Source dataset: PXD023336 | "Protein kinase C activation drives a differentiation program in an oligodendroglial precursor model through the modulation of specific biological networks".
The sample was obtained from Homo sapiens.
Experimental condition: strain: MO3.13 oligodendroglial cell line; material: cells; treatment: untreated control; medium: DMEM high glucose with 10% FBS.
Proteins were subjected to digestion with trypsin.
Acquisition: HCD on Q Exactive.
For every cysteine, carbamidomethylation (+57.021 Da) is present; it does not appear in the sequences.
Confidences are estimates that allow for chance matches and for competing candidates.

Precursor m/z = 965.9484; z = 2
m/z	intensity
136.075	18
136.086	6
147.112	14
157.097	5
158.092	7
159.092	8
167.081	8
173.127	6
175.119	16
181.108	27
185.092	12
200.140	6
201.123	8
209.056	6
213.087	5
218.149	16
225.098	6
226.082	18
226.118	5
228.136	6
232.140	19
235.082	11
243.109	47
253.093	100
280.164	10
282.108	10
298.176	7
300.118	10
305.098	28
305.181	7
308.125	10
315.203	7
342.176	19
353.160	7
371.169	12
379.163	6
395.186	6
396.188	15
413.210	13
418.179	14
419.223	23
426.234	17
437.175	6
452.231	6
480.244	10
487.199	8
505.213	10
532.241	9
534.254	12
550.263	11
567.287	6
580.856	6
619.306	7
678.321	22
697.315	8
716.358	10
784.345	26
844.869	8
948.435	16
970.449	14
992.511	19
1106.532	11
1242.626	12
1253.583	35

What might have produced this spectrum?
HDPSLQPWSVSYDGGSAK (very high, 99%)

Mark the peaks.
imm(Y) (136.075) | y1 (147.112) | internal-PS-28 (157.097) | imm(W) (159.092) | internal-PS-18 (167.081) | internal-PS (185.092) | y2-18 (200.140) | y2-17 (201.123) | internal-DP (213.087) | y2 (218.149) | a2 (225.098) | internal-QP (226.118) | b2-18 (235.082) | b2 (253.093) | internal-PSL-18 (280.164) | internal-DPS-18 (282.108) | internal-PSL (298.176) | internal-DPS (300.118) | y3 (305.181) | internal-PWS-18 (353.160) | internal-PWS (371.169) | y5 (419.223) | internal-PSLQ (426.234) | b4 (437.175) | b5-18 (532.241) | y6 (534.254) | b5 (550.263) | b6 (678.321) | y7 (697.315) | y8 (784.345) | y10 (970.449) | y12 (1253.583)

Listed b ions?
b2, b4, b5 and b6.